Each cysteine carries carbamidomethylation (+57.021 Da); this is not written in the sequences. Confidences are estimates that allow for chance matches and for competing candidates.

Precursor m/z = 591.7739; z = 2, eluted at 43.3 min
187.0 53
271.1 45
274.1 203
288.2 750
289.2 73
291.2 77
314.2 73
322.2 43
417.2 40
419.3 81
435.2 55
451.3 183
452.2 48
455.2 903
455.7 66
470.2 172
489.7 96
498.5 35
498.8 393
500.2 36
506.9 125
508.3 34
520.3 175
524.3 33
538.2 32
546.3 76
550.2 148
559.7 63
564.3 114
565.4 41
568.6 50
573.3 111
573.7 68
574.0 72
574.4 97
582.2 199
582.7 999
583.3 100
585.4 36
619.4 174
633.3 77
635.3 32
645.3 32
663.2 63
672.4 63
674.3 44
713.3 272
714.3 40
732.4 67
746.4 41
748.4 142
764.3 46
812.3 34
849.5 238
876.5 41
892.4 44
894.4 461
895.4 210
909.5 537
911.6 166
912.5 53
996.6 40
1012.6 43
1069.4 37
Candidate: DASPVYVEM(ox)R 0.99
Mods: oxidation on M9 | Formula: C50H79N13O18S | Theoretical neutral mass: 1181.5387 Da | Cleavages seen: 7 of 9 | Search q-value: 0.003 | Protein's organism: Prymnesium parvum | Measured neutral mass: 1181.533 Da | Order taken from the database: D1-A2, M9-R10
Matched peaks: 322.2 is y2 +M(ox)R; 451.3 is y3 +E; 550.2 is y4 +V; 713.3 is y5 +Y; 812.3 is y6 +V; 909.5 is y7 +P; 455.2 is y7^2+; 996.6 is y8 +S; 498.8 is y8^2+; 187.0 is b2 +DA; 274.1 is b3 +S; 470.2 is b5 +PV; 633.3 is b6 +Y; 732.4 is b7 +V; 892.4 is y7-17; 489.7 is y8-18^2+; 582.7 is p-18^2+

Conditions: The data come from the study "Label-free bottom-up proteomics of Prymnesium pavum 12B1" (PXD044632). Source organism: Prymnesium parvum. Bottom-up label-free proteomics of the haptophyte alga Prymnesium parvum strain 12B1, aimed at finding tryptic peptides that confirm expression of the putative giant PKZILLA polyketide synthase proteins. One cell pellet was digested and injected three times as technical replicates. Sample details: strain: 12B1; material: lyophilized cell pellet; extract: tryptic peptides (urea/SDS lysate). Peptides were produced with trypsin as the protease. Setup: Orbitrap Fusion, CID. Fragment m/z values are accurate only to about 0.5.